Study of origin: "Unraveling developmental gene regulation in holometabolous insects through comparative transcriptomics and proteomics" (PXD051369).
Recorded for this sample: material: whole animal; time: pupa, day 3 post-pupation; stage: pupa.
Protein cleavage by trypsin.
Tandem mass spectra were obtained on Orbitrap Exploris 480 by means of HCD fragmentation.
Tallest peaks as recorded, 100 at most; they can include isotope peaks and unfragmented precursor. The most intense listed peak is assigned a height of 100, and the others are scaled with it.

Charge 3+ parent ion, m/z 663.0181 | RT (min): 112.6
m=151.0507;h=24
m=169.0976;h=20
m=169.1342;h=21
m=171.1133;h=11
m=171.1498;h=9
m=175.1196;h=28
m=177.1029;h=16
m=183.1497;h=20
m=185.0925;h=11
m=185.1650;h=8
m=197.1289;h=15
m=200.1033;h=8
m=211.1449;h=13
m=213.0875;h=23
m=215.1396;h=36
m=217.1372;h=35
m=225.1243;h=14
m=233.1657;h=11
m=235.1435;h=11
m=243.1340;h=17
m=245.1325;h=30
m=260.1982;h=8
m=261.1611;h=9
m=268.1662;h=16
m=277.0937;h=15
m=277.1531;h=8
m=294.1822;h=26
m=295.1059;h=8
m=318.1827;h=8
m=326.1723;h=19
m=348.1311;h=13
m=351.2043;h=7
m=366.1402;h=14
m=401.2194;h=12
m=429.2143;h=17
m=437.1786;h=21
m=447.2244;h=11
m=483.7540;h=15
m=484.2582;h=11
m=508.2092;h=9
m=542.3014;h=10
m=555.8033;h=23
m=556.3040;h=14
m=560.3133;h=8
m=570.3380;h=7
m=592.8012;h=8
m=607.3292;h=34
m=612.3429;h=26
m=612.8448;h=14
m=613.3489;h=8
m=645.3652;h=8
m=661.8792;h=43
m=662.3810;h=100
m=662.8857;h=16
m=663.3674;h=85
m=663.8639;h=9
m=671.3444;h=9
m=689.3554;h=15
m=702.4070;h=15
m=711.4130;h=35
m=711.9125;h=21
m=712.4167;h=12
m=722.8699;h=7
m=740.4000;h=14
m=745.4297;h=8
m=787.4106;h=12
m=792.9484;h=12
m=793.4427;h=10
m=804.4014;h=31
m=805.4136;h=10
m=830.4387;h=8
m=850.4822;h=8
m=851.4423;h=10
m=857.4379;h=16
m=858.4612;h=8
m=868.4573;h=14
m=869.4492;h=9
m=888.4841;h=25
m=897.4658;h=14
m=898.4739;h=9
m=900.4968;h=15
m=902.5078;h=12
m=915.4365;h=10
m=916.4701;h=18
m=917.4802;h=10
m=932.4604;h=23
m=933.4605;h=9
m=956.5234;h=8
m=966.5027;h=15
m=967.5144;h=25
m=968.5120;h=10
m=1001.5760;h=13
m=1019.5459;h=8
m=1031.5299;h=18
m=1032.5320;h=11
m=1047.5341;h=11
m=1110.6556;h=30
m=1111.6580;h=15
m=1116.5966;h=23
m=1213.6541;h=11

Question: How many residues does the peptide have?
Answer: Residue count: 17.

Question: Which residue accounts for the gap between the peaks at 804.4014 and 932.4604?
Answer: Peak-to-peak difference 128.0590; matches glutamine (Q), residue mass 128.0586.

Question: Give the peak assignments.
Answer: 294.1822 is y(2), 570.3380 is y(4), 804.4014 is y(6), 932.4604 is y(7), 1031.5299 is y(8), 243.1340 is b(2), 447.2244 is b(4), 560.3133 is b(5), 689.3554 is b(6), 857.4379 is b(8), 956.5234 is b(9), 277.1531 is y(2)-NH3, 740.4000 is y(6)-CH4SO, 868.4573 is y(7)-CH4SO, 915.4365 is y(7)-NH3, 592.8012 is y(10)-NH3^2, 225.1243 is b(2)-H2O, 429.2143 is b(4)-H2O, 542.3014 is b(5)-H2O, 671.3444 is b(6)-H2O, 215.1396 is a(2), 268.1662 is int PAV, 318.1827 is int LGF, 933.4605 is y(7) M+1, 1032.5320 is y(8) M+1

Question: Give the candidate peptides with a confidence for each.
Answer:
1) ELGFIEPAVVQSM(ox)YIFK (confidence 90%)
Probable co-eluting peptide: LPDLWEELAIK (2+, m/z 663.87): 211.1449 is b(2), 260.1982 is y(2), 326.1723 is b(3), 702.4070 is y(6), 888.4841 is y(7), 1001.5760 is y(8), 1116.5966 is y(9), 1213.6541 is y(10)